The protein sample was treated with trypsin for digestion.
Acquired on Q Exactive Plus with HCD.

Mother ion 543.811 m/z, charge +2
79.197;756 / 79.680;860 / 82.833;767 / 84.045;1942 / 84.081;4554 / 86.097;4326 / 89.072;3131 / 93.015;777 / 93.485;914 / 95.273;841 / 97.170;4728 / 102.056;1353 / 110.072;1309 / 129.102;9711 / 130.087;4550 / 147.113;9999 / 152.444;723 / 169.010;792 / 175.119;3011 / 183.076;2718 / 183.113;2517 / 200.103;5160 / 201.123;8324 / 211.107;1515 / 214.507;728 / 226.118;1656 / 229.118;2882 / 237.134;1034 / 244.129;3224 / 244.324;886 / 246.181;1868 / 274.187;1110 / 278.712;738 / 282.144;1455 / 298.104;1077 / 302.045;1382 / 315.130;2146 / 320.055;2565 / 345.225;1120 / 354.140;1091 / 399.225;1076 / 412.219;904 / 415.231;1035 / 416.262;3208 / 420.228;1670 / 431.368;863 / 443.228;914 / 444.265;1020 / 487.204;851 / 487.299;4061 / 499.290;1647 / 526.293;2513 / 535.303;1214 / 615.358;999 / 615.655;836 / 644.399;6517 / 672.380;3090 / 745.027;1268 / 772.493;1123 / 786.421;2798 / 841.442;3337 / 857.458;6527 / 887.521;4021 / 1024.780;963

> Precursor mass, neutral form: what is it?
The calculation (m/z − 1.00728) × 2 returns 1085.607 Da.

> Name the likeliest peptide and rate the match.
AQDKPSTLVK (99%)

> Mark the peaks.
147.113 y1
246.181 y2
644.399 y6
772.493 y7
887.521 y8
444.265 y8++
200.103 b2
315.130 b3
443.228 b4
841.442 b8
129.102 y1-H2O
130.087 y1-NH3
499.290 y9-H2O++
183.076 b2-NH3
298.104 b3-NH3
412.219 b8-H2O++
415.231 a4
535.303 prec-NH3++
399.225 int(PSTL)
84.045 imm. Q-NH3
84.081 imm. K-NH3
86.097 imm. L/I
Probably co-isolated: EVANGQAAAVR (2+), giving y1 175.119, b2 229.118, y2 274.187, y3 345.225, y4 416.262, y5 487.299, y6 615.358, y7 672.380, y8 786.421, y9 857.458